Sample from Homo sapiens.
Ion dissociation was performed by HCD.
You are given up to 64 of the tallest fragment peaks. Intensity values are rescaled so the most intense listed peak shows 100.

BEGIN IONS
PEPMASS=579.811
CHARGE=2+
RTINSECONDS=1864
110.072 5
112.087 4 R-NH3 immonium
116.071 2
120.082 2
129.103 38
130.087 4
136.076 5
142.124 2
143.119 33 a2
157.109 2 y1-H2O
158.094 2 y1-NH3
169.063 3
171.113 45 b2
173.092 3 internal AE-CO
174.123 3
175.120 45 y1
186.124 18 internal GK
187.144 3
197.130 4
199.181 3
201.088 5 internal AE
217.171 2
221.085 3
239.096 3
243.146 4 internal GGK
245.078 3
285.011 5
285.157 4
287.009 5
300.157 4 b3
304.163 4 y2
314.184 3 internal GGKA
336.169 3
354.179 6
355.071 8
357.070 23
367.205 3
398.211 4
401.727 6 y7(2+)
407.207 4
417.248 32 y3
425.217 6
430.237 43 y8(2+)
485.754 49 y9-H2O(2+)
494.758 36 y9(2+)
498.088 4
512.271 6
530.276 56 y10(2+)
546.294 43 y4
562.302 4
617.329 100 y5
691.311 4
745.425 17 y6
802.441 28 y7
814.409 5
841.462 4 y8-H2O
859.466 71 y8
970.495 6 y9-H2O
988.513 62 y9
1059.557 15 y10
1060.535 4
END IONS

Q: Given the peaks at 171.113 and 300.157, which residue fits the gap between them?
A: The gap comes to 129.044. The residue that fits is glutamate (E), residue mass 129.043.

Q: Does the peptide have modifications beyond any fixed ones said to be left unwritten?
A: No, none.

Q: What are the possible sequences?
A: VAEGGKAELER
Conf.: confident

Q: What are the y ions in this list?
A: y1, y2, y3, y4, y5, y6, y7, y8, y9 and y10.